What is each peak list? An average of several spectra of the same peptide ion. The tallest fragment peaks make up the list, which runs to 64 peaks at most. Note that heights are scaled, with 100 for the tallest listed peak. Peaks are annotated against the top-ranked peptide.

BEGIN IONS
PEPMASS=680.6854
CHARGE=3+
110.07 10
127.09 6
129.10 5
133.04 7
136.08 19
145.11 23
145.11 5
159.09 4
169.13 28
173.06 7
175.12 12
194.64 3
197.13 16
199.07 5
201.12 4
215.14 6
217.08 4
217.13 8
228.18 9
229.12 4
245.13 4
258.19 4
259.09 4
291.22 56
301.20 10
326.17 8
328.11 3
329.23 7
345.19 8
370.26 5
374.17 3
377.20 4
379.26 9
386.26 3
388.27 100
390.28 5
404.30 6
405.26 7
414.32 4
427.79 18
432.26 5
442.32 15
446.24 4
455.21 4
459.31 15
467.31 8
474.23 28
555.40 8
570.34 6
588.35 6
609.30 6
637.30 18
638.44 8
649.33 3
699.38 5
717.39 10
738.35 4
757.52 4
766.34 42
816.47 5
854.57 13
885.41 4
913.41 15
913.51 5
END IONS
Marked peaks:
291.22  y1
388.27  y2
194.64  y2^2
459.31  y3
588.35  y4
717.39  y5
913.51  y7
345.19  b2
474.23  b3
637.30  b4
766.34  b5
913.41  b6
370.26  y2-H2O
570.34  y4-H2O
699.38  y5-H2O
446.24  a3
609.30  a4
738.35  a5
885.41  a6
169.13  internal PV-CO
197.13  internal PV
201.12  internal VE-CO
215.14  internal LT
229.12  internal VE
259.09  internal EE
326.17  internal PVE
455.21  internal PVEE
136.08  imm. Y
145.11  tag ion
Ranking:
1) (itraq4)-AEEYEFLTPVEEAPK(itraq4), 99%
Mods: an iTRAQ 4-plex tag on the N-terminus and an iTRAQ 4-plex tag on K15 | Bond coverage: 11 of 14 | Residues whose order the peaks leave open: A1-E2, L7-T8, P9-V10

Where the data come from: Organism of origin: Plasmodium falciparum. Which fragmentation method? HCD.